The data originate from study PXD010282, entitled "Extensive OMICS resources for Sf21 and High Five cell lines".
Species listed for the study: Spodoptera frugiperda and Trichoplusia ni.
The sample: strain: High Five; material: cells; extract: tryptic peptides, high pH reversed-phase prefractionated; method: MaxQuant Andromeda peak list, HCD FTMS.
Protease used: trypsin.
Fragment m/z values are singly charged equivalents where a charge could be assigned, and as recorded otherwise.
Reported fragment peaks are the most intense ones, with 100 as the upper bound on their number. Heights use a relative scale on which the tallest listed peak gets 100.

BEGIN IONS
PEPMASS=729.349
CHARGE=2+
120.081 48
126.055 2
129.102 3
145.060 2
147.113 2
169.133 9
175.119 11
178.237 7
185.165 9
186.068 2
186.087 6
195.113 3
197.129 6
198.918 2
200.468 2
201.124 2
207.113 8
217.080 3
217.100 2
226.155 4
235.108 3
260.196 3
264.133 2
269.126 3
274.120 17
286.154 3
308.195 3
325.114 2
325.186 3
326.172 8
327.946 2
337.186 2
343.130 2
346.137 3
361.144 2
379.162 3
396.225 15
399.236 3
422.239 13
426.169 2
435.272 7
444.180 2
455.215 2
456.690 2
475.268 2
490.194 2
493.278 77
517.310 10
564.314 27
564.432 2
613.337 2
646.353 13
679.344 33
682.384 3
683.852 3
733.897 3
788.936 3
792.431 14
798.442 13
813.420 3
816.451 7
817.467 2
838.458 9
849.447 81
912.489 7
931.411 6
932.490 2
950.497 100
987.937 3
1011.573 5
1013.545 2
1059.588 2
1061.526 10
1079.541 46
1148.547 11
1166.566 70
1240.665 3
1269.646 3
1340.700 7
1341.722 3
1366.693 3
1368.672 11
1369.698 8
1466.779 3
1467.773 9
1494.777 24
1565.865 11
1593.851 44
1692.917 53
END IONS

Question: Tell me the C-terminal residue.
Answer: R, that is, arginine.

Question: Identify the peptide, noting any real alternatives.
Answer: GSFSETGIN[+0.9840]EFLR (99%)

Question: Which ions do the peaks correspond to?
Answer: 950.497 [y8], 849.447 [y7], 1166.566 [y10], 120.081 [F immonium], 1079.541 [y9], 679.344 [y5], 564.314 [y4], 274.120 [b3-H2O], 792.431 [y6], 1148.547 [y10-H2O], 175.119 [y1], 1061.526 [y9-H2O], 207.113 [internal SF-CO], 435.272 [y3], 235.108 [internal SF], 379.162 [b4], 490.194 [b5-H2O], 932.490 [y8-H2O], 264.133 [a3], 145.060 [b2]

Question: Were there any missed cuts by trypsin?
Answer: Zero missed sites.

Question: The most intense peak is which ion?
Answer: The annotation at m/z 950.497 is y8, which stands for the last 8 residues (TGINEFLR), charge 1+.

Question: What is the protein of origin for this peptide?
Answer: protein disulfide-isomerase (LOC118275759, A0A9R0EZQ4, Spodoptera frugiperda), residues 363 to 375; the same sequence is also encoded elsewhere (other genes: 2).

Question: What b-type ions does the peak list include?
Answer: b2 and b4.